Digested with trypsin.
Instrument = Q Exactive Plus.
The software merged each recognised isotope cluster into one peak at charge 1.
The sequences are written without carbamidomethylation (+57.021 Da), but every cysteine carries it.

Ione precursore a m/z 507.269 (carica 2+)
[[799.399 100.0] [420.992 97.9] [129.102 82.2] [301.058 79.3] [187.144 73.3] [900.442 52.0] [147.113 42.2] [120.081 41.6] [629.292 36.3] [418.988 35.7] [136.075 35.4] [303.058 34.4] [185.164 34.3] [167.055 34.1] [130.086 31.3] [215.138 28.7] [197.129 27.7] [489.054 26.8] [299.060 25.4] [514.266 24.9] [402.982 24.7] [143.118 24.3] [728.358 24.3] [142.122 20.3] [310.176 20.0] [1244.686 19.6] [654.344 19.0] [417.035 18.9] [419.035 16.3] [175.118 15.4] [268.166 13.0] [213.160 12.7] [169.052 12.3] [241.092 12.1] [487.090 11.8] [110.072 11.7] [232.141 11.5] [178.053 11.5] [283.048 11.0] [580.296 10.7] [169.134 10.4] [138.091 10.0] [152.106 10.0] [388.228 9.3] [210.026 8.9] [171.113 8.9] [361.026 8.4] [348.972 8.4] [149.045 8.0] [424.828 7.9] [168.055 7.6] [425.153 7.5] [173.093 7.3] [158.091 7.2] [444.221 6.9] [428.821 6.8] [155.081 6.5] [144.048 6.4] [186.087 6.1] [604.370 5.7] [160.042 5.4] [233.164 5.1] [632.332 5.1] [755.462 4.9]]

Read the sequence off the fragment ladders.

With m/z 507.269 and charge 2+, the precursor has a neutral mass of 1012.523 Da.

y series, C-terminal end first, starting from the mass of water plus a proton (19.018):
y1 147.113: +128.095 = K
y2 310.176: +163.063 = Y
y4 514.266: +204.090 = a gap consistent with F + G
y5 629.292: +115.026 = D
y6 728.358: +99.066 = V
y7 799.399: +71.041 = A
y8 900.442: +101.043 = T
Interval from the last y ion to the full peptide (MH+): 113.09 = L/I

Together the steps give LTAVD[gap 204.090]YK, with each open stretch written as its mass. I and L are not distinguished.

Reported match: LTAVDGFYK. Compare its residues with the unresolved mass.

Gap 204.090 -> GF (204.090)
Calculated mass 1012.523 Da; observed 1012.523 Da.

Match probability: 99%
Peak labels:
imm(F): 120.08
y1-H2O: 129.10
y1-NH3: 130.09
imm(Y): 136.08
y1: 147.11
a2: 187.14
b2-H2O: 197.13
b2: 215.14
b3-H2O: 268.17
y2: 310.18
y4: 514.27
y5: 629.29
y6: 728.36
y7: 799.40
y8: 900.44